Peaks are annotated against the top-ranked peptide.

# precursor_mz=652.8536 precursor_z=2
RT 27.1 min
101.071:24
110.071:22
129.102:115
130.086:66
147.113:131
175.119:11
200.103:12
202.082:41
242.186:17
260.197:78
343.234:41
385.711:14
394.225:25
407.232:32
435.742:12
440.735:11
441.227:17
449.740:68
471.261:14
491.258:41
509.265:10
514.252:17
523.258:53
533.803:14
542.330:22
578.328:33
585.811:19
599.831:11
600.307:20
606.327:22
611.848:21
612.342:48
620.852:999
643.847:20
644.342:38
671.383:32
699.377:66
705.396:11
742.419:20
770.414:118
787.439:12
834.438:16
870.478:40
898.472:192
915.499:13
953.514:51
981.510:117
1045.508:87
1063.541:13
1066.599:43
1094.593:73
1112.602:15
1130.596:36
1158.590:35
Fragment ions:
101.071,imm(Q)
129.102,y1-H2O
130.086,y1-NH3
147.113,y1
202.082,b2
242.186,y2-H2O
260.197,y2
343.234,y3-CH4SO
385.711,b7^2
407.232,y3
440.735,b8-H2O^2
441.227,b8-NH3^2
449.740,b8^2
514.252,b9-H2O^2
523.258,b9^2
542.330,y5-CH4SO
600.307,b5
606.327,y5
620.852,prec-CH4SO^2
643.847,prec-H2O^2
644.342,prec-NH3^2
671.383,a6
699.377,b6
705.396,y6
742.419,a7
770.414,b7
834.438,y7
870.478,a8
898.472,b8
981.510,b9-CH4SO
1045.508,b9
1094.593,b10-CH4SO
1130.596,a10
1158.590,b10
Top hit: SNLREVAQM[Oxidation]LK
Certainty: secure
Formula: C54H97N17O18S; Theoretical neutral mass: 1303.6918 Da; Precursor error: +0.6 ppm; Explained intensity: 86%; Bonds covered: 8 of 10; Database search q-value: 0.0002; Organism: Homo sapiens; Neutral mass: 1303.693 Da

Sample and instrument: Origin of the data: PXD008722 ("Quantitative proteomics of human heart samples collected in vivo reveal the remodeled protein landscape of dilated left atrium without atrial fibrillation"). Material from Homo sapiens was analysed. The digesting enzyme was trypsin. Tandem mass spectra were obtained on Q Exactive by means of HCD fragmentation.